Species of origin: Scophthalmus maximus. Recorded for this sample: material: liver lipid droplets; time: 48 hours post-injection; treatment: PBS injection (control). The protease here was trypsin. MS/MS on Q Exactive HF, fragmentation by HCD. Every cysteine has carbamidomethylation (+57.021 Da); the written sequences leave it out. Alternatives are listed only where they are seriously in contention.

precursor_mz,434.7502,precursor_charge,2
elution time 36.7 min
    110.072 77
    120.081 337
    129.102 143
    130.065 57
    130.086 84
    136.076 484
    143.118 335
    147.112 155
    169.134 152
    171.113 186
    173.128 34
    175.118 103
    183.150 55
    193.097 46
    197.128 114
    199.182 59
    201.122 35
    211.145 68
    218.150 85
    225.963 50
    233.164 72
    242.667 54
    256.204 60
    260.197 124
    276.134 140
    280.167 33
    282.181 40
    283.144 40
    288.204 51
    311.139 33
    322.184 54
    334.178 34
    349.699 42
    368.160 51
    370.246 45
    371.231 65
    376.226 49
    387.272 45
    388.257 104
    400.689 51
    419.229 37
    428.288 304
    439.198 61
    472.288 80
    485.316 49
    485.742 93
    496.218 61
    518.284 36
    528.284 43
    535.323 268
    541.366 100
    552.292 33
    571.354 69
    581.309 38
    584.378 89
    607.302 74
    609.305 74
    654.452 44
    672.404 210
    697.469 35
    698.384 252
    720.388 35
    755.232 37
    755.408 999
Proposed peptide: LGYFQLK
Confidence: 99%
PTMs: none
Molecular formula: C43H65N9O10
Mass error: +0.5 ppm
Bonds covered: 6 of 6
Residues whose order the peaks leave open: none
Fragment matches:
    110.072 77 <?>
    120.081 337 <Imm-F>
    129.102 143 <y1-H2O+>
    130.065 57 <?>
    130.086 84 <y1-NH3+>
    136.076 484 <Imm-Y>
    143.118 335 <a2+>
    147.112 155 <y1+>
    169.134 152 <?>
    171.113 186 <b2+>
    173.128 34 <?>
    175.118 103 <?>
    183.150 55 <?>
    193.097 46 <?>
    197.128 114 <?>
    199.182 59 <?>
    201.122 35 <?>
    211.145 68 <?>
    218.150 85 <?>
    225.963 50 <?>
    233.164 72 <?>
    242.667 54 <?>
    256.204 60 <?>
    260.197 124 <y2+>
    276.134 140 <int(FQ)>
    280.167 33 <?>
    282.181 40 <?>
    283.144 40 <int(YF-CO)>
    288.204 51 <?>
    311.139 33 <int(YF)>
    322.184 54 <?>
    334.178 34 <b3+>
    349.699 42 <y5++>
    368.160 51 <int(GYF)>
    370.246 45 <y3-H2O+>
    371.231 65 <y3-NH3+>
    376.226 49 <?>
    387.272 45 <?>
    388.257 104 <y3+>
    400.689 51 <?>
    419.229 37 <?>
    428.288 304 <?>
    439.198 61 <int(YFQ)>
    472.288 80 <?>
    485.316 49 <?>
    485.742 93 <?>
    496.218 61 <int(GYFQ)>
    518.284 36 <?>
    528.284 43 <?>
    535.323 268 <y4+>
    541.366 100 <?>
    552.292 33 <?>
    571.354 69 <?>
    581.309 38 <a5+>
    584.378 89 <?>
    607.302 74 <?>
    609.305 74 <b5+>
    654.452 44 <?>
    672.404 210 <?>
    697.469 35 <?>
    698.384 252 <y5+>
    720.388 35 <?>
    755.232 37 <?>
    755.408 999 <y6+>